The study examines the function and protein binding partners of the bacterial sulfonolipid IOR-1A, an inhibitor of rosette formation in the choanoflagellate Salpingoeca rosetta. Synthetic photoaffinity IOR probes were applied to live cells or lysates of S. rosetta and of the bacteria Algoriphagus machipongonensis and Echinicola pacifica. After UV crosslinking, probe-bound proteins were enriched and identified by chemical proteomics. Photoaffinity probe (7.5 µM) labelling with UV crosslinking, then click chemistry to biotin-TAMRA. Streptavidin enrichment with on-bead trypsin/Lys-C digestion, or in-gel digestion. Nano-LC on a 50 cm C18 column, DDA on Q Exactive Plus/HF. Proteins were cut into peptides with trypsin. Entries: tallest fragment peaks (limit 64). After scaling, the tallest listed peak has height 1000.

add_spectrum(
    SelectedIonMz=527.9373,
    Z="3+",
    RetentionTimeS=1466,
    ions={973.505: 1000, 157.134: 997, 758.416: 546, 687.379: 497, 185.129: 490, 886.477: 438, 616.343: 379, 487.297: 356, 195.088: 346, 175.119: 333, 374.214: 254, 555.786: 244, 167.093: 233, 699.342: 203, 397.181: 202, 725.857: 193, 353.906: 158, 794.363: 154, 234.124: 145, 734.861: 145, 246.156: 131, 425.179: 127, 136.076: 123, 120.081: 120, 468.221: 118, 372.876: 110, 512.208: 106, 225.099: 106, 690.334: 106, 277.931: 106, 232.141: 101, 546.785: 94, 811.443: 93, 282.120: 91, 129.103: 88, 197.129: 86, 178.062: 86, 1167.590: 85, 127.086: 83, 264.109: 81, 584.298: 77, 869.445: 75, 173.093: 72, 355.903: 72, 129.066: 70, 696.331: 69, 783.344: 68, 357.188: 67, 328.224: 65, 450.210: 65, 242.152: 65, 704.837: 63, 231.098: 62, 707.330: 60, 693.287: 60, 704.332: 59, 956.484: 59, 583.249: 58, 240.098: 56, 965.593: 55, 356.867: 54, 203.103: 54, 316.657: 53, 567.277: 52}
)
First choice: LATEGHSQAAEIQAR
Estimated probability: 0.99
Modifications: none | Elemental formula: C65H108N22O24 | Matched intensity: 74% | Measured neutral mass: 1580.790 Da | Order not shown by the fragments: T3-E4
Explained peaks: 157.134 is a2 | 167.093 is internal GH-CO | 173.093 is internal AT | 175.119 is y1 | 185.129 is b2 | 195.088 is internal GH | 203.103 is internal TE-CO | 225.099 is internal HS | 231.098 is internal TE | 242.152 is internal IQ | 246.156 is y2 | 264.109 is internal GHS-H2O | 282.120 is internal GHS | 357.188 is y3-NH3 | 374.214 is y3 | 425.179 is internal TEGH | 487.297 is y4 | 546.785 is y10-H2O++ | 555.786 is y10++ | 584.298 is y11++ | 616.343 is y5 | 687.379 is y6 | 690.334 is y13-H2O++ | 696.331 is b7 | 699.342 is y13++ | 725.857 is y14-H2O++ | 734.861 is y14++ | 758.416 is y7 | 869.445 is y8-NH3 | 886.477 is y8 | 956.484 is y9-NH3 | 973.505 is y9 | 1167.590 is y11